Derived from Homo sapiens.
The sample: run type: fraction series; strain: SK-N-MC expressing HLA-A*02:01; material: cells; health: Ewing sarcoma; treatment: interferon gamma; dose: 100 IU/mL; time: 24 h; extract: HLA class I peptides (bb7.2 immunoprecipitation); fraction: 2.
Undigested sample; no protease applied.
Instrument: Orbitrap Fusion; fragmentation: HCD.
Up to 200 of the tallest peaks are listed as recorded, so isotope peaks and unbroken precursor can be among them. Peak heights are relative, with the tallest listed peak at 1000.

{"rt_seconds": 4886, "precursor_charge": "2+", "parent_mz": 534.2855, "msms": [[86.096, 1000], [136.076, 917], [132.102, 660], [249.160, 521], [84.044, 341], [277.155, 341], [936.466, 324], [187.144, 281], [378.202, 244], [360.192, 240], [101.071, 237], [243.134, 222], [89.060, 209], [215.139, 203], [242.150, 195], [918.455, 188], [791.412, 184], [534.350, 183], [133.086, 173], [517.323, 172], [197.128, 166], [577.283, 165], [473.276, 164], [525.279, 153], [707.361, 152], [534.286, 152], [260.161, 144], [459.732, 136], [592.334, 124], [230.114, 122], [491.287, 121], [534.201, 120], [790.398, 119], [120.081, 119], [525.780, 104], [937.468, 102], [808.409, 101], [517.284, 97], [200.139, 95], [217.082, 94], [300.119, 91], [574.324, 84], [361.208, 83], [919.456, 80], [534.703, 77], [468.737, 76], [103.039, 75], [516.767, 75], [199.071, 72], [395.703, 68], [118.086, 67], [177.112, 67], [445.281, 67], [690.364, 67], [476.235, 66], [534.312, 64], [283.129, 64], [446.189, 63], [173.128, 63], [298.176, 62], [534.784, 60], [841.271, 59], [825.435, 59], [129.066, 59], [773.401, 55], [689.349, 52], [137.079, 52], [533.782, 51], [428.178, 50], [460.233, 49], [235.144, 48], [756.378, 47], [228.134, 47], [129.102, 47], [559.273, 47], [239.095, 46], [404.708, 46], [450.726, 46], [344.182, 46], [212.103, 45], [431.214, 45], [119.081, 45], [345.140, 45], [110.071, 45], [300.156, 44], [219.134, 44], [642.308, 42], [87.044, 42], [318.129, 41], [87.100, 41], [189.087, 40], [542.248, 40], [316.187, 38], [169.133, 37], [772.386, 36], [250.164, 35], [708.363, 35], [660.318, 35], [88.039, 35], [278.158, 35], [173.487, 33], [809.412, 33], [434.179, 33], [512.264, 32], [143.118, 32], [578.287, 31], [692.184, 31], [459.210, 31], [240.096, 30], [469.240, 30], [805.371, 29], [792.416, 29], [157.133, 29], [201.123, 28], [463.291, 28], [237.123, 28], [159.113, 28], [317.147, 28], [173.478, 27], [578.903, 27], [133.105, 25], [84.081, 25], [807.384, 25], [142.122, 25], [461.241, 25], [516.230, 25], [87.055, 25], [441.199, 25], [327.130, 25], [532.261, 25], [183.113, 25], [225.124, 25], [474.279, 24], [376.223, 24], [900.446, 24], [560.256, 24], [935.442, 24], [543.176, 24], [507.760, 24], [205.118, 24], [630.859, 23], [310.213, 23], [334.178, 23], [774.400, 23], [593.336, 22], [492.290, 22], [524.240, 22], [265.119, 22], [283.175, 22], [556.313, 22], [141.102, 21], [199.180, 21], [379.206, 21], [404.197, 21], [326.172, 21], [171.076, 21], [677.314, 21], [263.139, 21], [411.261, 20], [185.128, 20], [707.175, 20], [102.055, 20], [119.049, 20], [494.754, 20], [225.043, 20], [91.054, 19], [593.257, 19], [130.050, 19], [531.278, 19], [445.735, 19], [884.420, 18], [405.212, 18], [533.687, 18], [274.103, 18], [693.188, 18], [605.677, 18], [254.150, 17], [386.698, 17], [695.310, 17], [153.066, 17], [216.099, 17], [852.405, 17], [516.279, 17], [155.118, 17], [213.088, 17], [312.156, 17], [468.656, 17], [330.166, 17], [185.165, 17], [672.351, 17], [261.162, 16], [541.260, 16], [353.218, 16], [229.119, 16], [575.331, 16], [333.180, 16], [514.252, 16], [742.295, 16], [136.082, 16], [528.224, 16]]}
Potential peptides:
1. YLTITDTQL (0.99)
Chemical formula: C48H78N10O17 | Monoisotopic mass: 1066.5546 Da | Precursor mass error: +1.7 ppm | Backbone bonds with an ion: 7 of 8 | Organism: Homo sapiens | Order taken from the database: Y1-L2
Assignments: 84.04 imm(Q-NH3) | 86.10 imm(L/I) | 87.10 imm(L/I) iso1 | 88.04 imm(D) | 101.07 imm(Q) | 132.10 y1 | 133.11 y1 iso1 | 136.08 imm(Y) | 137.08 imm(Y) iso1 | 187.14 LT-CO internal | 189.09 TD-CO internal | 197.13 LT-H2O internal | 199.07 TD-H2O internal | 212.10 TQ-H2O internal | 215.14 LT internal | 217.08 TD internal | 230.11 TQ internal | 242.15 y2-H2O | 243.13 y2-NH3 | 249.16 a2 | 250.16 a2 iso1 | 260.16 y2 | 261.16 y2 iso1 | 277.16 b2 | 278.16 b2 iso1 | 298.18 TIT-H2O internal | 300.12 TDT-H2O internal | 312.16 ITD-H2O internal | 316.19 TIT internal | 318.13 TDT internal | 327.13 DTQ-H2O internal | 330.17 ITD internal | 344.18 y3-NH3 | 345.14 DTQ internal | 360.19 b3-H2O | 361.21 y3 | 378.20 b3 | 379.21 b3 iso1 | 431.21 TITD internal | 446.19 TDTQ internal | 459.21 y4-NH3 | 463.29 a4 | 473.28 b4-H2O | 474.28 b4-H2O iso1 | 476.24 y4 | 491.29 b4 | 492.29 b4 iso1 | 525.28 precursor-H2O^2 | 525.78 precursor-H2O^2 iso1 | 534.29 precursor^2 | 559.27 y5-H2O | 560.26 y5-NH3 | 574.32 b5-H2O | 575.33 b5-H2O iso1 | 577.28 y5 | 578.29 y5 iso1 | 592.33 b5 | 593.34 b5 iso1 | 672.35 y6-H2O | 689.35 b6-H2O | 690.36 y6 | 707.36 b6 | 708.36 b6 iso1 | 773.40 y7-H2O | 774.40 y7-H2O iso1 | 790.40 b7-H2O | 791.41 y7 | 792.42 y7 iso1 | 808.41 b7 | 809.41 b7 iso1 | 918.46 b8-H2O | 919.46 b8-H2O iso1 | 936.47 b8 | 937.47 b8 iso1